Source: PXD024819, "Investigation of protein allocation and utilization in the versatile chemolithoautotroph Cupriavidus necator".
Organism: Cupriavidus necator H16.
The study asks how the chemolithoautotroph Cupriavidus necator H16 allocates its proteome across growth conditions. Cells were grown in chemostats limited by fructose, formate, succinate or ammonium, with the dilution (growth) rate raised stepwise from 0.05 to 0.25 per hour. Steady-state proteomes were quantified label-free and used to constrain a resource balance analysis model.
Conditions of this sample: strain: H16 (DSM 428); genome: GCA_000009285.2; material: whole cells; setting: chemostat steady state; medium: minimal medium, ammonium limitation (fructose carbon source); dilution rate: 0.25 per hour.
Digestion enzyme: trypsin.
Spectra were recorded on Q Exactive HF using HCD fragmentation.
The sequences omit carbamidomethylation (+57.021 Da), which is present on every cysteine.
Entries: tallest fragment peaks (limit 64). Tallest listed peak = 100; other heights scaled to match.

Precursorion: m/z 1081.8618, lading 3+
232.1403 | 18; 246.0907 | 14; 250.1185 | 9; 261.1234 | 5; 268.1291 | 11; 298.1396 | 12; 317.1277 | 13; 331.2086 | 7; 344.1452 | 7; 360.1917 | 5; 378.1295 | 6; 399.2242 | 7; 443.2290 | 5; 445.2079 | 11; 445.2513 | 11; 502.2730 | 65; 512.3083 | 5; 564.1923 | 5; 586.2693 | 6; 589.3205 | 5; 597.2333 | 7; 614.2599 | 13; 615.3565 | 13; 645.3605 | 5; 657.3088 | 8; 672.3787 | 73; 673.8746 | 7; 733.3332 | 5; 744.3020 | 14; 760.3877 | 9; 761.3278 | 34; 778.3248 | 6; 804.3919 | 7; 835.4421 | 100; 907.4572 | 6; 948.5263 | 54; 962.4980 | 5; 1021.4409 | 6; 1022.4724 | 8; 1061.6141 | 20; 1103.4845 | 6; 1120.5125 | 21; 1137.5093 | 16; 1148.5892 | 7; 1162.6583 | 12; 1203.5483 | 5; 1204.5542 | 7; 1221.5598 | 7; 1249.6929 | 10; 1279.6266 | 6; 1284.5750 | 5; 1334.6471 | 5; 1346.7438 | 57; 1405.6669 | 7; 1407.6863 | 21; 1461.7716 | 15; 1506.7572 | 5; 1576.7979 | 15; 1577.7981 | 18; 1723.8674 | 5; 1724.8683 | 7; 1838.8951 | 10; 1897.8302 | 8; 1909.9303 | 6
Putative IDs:
1) MNAPAEFPYVTLADFDDPSTLIYGIGNVGR (confident, 99%)
Molecular formula: C147H219N35O46S
Theoretical neutral mass: 3242.5594 Da
Matched intensity: 82%
Bond coverage: 24 of 29
Neutral mass: 3242.564 Da
Fragment matches: y2 232.1403 | b2 246.0907 | internal PY 261.1234 | internal PAE 298.1396 | b3 317.1277 | y3 331.2086 | internal PYV 360.1917 | internal DFD 378.1295 | internal PSTL 399.2242 | internal PAEF 445.2079 | y4 445.2513 | y5 502.2730 | internal PSTLI 512.3083 | a6 586.2693 | b6-NH3 597.2333 | b6 614.2599 | y6 615.3565 | internal PYVTLA 645.3605 | y7 672.3787 | y13 2+ 673.8746 | a7 733.3332 | b7-NH3 744.3020 | b7 761.3278 | y8 835.4421 | y9 948.5263 | b9 1021.4409 | y10 1061.6141 | b10-NH3 1103.4845 | b10 1120.5125 | y11 1162.6583 | b11-H2O 1203.5483 | b11 1221.5598 | y12 1249.6929 | b12 1334.6471 | y13 1346.7438 | y14 1461.7716 | y15 1576.7979 | y15 isotope 1577.7981 | y16 1723.8674 | y16 isotope 1724.8683 | y17 1838.8951 | b17 1897.8302 | y18 1909.9303